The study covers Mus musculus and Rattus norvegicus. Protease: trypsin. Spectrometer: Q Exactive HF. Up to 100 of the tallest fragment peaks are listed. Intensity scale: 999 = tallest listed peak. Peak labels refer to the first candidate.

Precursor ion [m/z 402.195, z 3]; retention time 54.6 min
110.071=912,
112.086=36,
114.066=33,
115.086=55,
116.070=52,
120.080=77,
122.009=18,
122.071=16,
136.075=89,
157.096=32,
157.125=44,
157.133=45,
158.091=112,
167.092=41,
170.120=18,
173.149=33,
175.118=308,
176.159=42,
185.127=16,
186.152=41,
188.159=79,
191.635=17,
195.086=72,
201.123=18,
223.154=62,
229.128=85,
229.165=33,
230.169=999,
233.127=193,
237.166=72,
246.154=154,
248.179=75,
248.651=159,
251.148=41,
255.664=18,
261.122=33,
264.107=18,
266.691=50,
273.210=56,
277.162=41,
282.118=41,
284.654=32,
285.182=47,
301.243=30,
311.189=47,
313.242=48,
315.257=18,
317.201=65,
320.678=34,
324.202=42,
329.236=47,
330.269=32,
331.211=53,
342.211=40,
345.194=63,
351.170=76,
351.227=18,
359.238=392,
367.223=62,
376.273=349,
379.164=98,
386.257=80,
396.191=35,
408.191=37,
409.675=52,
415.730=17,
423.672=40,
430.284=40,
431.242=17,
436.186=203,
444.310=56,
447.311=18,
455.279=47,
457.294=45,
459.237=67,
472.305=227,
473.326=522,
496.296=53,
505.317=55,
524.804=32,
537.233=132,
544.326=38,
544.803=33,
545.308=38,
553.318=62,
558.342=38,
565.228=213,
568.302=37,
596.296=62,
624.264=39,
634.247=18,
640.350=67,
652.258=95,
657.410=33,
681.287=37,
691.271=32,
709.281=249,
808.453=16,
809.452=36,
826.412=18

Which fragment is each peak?
175.118 (y1), 246.154 (y2), 359.238 (y3), 496.296 (y4), 248.651 (y4++), 553.318 (y5), 277.162 (y5++), 640.350 (y6), 320.678 (y6++), 826.412 (y8), 379.164 (b1), 436.186 (b2), 565.228 (b3), 652.258 (b4), 709.281 (b5), 423.672 (b6++), 158.091 (y1-NH3), 229.128 (y2-NH3), 342.211 (y3-NH3), 634.247 (b4-H2O), 691.271 (b5-H2O), 351.170 (a1), 408.191 (a2), 537.233 (a3), 624.264 (a4), 681.287 (a5), 396.191 (prec-H2O+++), 157.133 (int. LA-CO), 167.092 (int. GH-CO), 185.127 (int. LA), 195.086 (int. GH), 223.154 (int. HL-CO), 251.148 (int. HL), 264.107 (int. SGH-H2O), 282.118 (int. SGH), 110.071 (Imm-H), 112.086 (Imm-R-NH3), 230.169 (whole tag)

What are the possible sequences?
(tmt)-C(mmts)GESGHLAR
Reliability: high, 99%
Also possible: none